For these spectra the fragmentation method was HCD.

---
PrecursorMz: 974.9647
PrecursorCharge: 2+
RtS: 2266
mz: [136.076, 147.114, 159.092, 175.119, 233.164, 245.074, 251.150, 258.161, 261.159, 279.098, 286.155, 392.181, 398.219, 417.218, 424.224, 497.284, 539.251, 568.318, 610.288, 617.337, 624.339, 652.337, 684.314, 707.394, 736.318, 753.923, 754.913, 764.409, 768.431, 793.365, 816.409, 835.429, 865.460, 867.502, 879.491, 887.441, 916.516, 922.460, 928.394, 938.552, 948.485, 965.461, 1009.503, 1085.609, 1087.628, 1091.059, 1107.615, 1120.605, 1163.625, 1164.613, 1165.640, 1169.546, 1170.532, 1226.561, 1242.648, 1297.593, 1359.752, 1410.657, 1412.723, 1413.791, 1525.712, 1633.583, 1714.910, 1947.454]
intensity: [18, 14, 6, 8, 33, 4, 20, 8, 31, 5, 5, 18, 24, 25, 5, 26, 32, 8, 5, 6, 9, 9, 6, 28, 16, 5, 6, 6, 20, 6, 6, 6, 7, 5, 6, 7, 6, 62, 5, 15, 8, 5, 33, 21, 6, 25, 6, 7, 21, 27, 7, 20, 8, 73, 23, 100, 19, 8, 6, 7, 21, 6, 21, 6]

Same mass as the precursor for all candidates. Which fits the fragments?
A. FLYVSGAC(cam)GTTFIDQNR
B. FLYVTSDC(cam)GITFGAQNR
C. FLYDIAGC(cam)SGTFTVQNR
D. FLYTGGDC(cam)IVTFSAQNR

Selected: C, FLYDIAGC(cam)SGTFTVQNR. Looking at matched b and y ions, we get 5 for A, 6 for B, 16 for C and 7 for D.

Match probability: 0.99
Labelled peaks: 175.119 y1, 417.218 y3, 617.337 y5, 764.409 y6, 865.460 y7, 922.460 y8, 1009.503 y9, 1169.546 y10, 1226.561 y11, 1297.593 y12, 1410.657 y13, 1525.712 y14, 261.159 b2, 424.224 b3, 539.251 b4, 652.337 b5, 233.164 a2, 624.339 a5, 279.098 int YD, 392.181 int LYD, 136.076 Imm-Y